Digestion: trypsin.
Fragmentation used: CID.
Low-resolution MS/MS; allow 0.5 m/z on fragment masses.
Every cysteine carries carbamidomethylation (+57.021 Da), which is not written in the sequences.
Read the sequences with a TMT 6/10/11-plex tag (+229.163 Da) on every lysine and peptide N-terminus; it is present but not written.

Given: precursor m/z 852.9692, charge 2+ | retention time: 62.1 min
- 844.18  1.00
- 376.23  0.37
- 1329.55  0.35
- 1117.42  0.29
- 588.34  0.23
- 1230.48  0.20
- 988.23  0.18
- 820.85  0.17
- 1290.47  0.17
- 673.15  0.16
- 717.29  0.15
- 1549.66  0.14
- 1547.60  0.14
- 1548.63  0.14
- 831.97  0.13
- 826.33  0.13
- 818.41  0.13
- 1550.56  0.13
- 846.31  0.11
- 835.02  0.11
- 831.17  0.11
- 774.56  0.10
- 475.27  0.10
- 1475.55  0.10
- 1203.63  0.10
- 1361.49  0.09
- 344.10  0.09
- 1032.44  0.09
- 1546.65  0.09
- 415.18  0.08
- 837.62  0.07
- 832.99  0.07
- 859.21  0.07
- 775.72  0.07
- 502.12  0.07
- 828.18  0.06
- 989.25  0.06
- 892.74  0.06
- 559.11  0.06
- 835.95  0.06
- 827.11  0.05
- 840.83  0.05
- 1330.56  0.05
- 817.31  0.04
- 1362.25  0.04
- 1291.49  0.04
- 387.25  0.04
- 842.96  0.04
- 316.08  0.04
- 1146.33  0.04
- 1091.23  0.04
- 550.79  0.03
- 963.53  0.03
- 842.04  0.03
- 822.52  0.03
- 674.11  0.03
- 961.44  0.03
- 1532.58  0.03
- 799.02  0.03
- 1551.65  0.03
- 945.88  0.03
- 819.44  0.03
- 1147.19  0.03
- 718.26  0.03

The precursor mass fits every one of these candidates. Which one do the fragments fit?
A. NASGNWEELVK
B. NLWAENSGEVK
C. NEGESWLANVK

The peptide is NASGNWEELVK (A). The matched b and y ions number 20 for A, 7 for B and 8 for C.

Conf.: near certain, 99%
Assigned peaks: 376.23 is y1, 475.27 is y2, 588.34 is y3, 717.29 is y4, 846.31 is y5, 1032.44 is y6, 1146.33 is y7, 1203.63 is y8, 1290.47 is y9, 1361.49 is y10, 344.10 is b1, 415.18 is b2, 502.12 is b3, 559.11 is b4, 673.15 is b5, 859.21 is b6, 988.23 is b7, 1117.42 is b8, 1230.48 is b9, 1329.55 is b10, 316.08 is a1, 387.25 is a2, 844.18 is p-H2O(2+), 674.11 is b5+i, 718.26 is y4+i, 989.25 is b7+i, 1147.19 is y7+i, 1291.49 is y9+i, 1330.56 is b10+i